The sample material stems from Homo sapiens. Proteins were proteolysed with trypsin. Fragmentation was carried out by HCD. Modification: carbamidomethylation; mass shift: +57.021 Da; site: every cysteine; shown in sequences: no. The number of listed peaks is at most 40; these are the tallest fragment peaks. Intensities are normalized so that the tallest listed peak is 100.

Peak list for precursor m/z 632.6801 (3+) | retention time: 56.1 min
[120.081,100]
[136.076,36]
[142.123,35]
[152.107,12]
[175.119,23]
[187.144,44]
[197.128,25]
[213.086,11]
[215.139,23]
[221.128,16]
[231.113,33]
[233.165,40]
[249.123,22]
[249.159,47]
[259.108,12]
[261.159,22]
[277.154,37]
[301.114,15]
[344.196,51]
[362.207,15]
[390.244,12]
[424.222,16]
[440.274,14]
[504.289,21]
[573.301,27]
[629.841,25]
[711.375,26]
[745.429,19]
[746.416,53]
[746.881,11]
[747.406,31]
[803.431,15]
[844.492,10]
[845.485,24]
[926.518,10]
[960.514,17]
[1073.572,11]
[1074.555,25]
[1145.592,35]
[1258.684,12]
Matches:
  LTFLYLANDVIQ[Deamidated]NSKR - high, 95%
Modifications: deamidation on Q12; Theoretical neutral mass: 1895.0153 Da; Order taken from the database: L1-T2, I11-Q12, S14-K15
Interpreted peaks:
120.081 → imm F
136.076 → imm Y
175.119 → y1
187.144 → a2
197.128 → b2-H2O
215.139 → b2
221.128 → internal-TF-CO
231.113 → internal-TF-H2O
233.165 → internal-FL-CO
249.123 → internal-TF
249.159 → internal-LY-CO
261.159 → internal-FL
277.154 → internal-LY
301.114 → internal-AND
344.196 → b3-H2O
362.207 → b3
390.244 → y3
424.222 → internal-FLY
504.289 → y4
573.301 → y10^2
629.841 → y11^2
711.375 → y12^2
746.416 → y6
845.485 → y7
960.514 → y8
1074.555 → y9
1145.592 → y10
1258.684 → y11